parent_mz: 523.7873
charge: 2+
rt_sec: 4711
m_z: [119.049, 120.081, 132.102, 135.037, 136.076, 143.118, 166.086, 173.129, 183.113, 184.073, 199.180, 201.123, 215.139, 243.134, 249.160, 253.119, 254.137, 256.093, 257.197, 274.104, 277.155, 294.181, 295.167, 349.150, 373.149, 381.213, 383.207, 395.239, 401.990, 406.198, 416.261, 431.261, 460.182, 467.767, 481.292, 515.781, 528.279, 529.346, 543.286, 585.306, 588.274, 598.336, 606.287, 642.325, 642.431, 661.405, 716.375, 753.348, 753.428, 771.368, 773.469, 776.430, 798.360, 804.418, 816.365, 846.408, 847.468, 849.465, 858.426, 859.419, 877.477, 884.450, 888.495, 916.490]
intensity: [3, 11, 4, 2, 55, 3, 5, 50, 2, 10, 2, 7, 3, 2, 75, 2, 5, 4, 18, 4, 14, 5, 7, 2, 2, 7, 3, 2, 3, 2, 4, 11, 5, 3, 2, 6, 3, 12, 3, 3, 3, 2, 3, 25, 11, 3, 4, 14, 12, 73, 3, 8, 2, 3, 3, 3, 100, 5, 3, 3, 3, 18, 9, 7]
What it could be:
- ASDMLIRQL - 90%
PTMs: none
Molecular formula: C44H79N13O14S
Backbone bonds with an ion: 6 of 8
Protein match: RNA-binding protein 25 (RBM25, P49756)
Residues: 98-106
Organism: Homo sapiens
Interpreted peaks: 132.102 -> y_1; 243.134 -> y_2-17; 256.093 -> b_3-18; 274.104 -> b_3; 416.261 -> y_3; 529.346 -> y_4; 642.431 -> y_5; 773.469 -> y_6; 888.495 -> y_7

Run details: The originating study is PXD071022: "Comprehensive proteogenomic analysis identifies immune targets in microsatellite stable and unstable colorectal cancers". Species of origin: Homo sapiens. Sample details: material: primary tumor tissue (colon); clinical group: gastrointestinal stromal tumor; extract: HLA class I peptides (W6/32 immunoprecipitation). Peptides analyzed as is, no protease digest. Mass spectrometer used: Orbitrap Ascend.